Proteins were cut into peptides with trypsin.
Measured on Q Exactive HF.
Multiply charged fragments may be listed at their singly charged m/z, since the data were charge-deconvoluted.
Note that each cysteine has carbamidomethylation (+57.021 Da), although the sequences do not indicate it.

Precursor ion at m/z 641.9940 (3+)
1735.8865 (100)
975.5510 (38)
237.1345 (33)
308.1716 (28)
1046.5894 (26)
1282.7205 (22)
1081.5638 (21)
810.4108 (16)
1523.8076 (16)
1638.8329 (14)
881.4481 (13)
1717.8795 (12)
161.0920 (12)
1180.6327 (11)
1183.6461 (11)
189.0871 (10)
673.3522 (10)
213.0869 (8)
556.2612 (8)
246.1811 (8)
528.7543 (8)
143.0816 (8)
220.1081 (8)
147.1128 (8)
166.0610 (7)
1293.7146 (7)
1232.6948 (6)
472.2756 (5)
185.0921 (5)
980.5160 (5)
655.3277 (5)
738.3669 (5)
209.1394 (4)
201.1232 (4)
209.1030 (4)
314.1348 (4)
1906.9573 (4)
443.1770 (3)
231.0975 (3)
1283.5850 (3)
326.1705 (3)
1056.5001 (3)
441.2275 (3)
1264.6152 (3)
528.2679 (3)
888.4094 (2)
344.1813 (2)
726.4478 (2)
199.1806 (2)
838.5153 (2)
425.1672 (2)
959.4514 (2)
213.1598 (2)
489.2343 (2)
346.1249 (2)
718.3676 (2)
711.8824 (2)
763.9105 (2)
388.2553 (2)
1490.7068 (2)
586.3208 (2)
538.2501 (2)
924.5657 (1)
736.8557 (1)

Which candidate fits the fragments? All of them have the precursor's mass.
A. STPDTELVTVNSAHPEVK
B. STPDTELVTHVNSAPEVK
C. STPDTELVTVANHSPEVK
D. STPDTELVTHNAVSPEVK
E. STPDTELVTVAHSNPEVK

E, which is STPDTELVTVAHSNPEVK. A count of matched b and y ions gives 14 for A, 12 for B, 15 for C, 12 for D and 17 for E.

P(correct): 0.99
Matched peaks:
m/z 147.1128: y1
m/z 246.1811: y2
m/z 472.2756: y4
m/z 586.3208: y5
m/z 673.3522: y6
m/z 810.4108: y7
m/z 881.4481: y8
m/z 441.2275: y8^2
m/z 980.5160: y9
m/z 1081.5638: y10
m/z 1180.6327: y11
m/z 1293.7146: y12
m/z 711.8824: y13^2
m/z 1523.8076: y14
m/z 1638.8329: y15
m/z 1735.8865: y16
m/z 189.0871: b2
m/z 1717.8795: y16-H2O
m/z 161.0920: a2
m/z 185.0921: int(PD-CO)
m/z 201.1232: int(VT)
m/z 209.1030: int(AH)
m/z 213.0869: int(PD)
m/z 213.1598: int(LV)
m/z 231.0975: int(TE)
m/z 308.1716: int(VAH)
m/z 314.1348: int(TPD)
m/z 326.1705: int(PEV)
m/z 344.1813: int(TEL)
m/z 346.1249: int(DTE)
m/z 443.1770: int(PDTE)
m/z 556.2612: int(PDTEL)
m/z 655.3277: int(PDTELV)